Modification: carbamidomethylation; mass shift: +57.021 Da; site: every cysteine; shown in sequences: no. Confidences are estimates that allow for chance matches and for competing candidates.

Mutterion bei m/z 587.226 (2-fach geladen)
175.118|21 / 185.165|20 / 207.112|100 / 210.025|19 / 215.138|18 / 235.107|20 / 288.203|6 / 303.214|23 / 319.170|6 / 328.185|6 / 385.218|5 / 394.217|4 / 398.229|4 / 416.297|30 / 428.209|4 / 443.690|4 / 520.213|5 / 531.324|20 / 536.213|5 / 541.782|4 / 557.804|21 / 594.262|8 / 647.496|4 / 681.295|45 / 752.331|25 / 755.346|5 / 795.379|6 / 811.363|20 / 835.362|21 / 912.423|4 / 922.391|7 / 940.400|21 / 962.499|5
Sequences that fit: {"NCM[+15.9949]ASGW[+31.9898]SGR": 0.90}
Modifications: oxidation on M3 and dioxidation on W7; Theoretical neutral mass: 1172.4339 Da; Source protein: C4b-binding protein alpha chain-like isoform X1 (LOC106612146, A0ABM3FA09); Stretches of unproven order: N1-M3, G6-W7, S8-G9
Fragment assignments:
175.118|21 "y(1)" / 185.165|20 "n/a" / 207.112|100 "n/a" / 210.025|19 "n/a" / 215.138|18 "n/a" / 235.107|20 "n/a" / 288.203|6 "n/a" / 303.214|23 "n/a" / 319.170|6 "y(3)" / 328.185|6 "n/a" / 385.218|5 "n/a" / 394.217|4 "n/a" / 398.229|4 "n/a" / 416.297|30 "n/a" / 428.209|4 "n/a" / 443.690|4 "n/a" / 520.213|5 "y(4)-NH3" / 531.324|20 "n/a" / 536.213|5 "n/a" / 541.782|4 "n/a" / 557.804|21 "n/a" / 594.262|8 "y(5)" / 647.496|4 "n/a" / 681.295|45 "y(6)" / 752.331|25 "y(7)" / 755.346|5 "n/a" / 795.379|6 "n/a" / 811.363|20 "n/a" / 835.362|21 "y(8)-CH4SO" / 912.423|4 "n/a" / 922.391|7 "n/a" / 940.400|21 "n/a" / 962.499|5 "n/a"

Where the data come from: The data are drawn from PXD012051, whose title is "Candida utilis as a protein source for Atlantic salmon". Organism of origin: Salmo salar. Experimental condition: material: blood plasma. Peptides were generated by digestion with trypsin. Recorded on Q Exactive.